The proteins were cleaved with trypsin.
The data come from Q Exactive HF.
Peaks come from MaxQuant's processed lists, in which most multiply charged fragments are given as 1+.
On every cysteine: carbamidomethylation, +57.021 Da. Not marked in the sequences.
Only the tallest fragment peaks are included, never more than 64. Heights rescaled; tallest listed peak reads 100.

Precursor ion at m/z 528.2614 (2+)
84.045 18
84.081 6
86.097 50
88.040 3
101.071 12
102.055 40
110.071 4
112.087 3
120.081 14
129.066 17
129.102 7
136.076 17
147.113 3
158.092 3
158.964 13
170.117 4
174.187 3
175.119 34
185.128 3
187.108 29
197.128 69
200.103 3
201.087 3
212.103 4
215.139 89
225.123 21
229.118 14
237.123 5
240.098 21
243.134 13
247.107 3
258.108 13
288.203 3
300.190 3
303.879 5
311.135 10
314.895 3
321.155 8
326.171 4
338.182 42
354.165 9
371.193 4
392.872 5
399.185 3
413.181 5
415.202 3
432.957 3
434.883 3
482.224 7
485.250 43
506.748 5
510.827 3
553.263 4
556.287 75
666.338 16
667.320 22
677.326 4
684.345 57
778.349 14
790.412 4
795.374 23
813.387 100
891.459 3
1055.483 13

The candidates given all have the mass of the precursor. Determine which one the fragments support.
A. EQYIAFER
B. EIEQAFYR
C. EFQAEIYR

It's B: EIEQAFYR. b and y ions matched in the spectrum: 2 for A, 7 for B and 3 for C.

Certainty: very strong
Fragment assignments:
* 175.12 = y1
* 338.18 = y2
* 485.25 = y3
* 556.29 = y4
* 684.35 = y5
* 813.39 = y6
* 243.13 = b2
* 158.09 = y1-NH3
* 321.16 = y2-NH3
* 667.32 = y5-NH3
* 795.37 = y6-H2O
* 225.12 = b2-H2O
* 354.17 = b3-H2O
* 482.22 = b4-H2O
* 553.26 = b5-H2O
* 102.06 = a1
* 215.14 = a2
* 200.10 = internal QA
* 240.10 = internal EQ-H2O
* 258.11 = internal EQ
* 371.19 = internal IEQ
* 84.05 = Imm-E-H2O
* 86.10 = Imm-L/I
* 101.07 = Imm-Q
* 112.09 = Imm-R-NH3
* 120.08 = Imm-F
* 136.08 = Imm-Y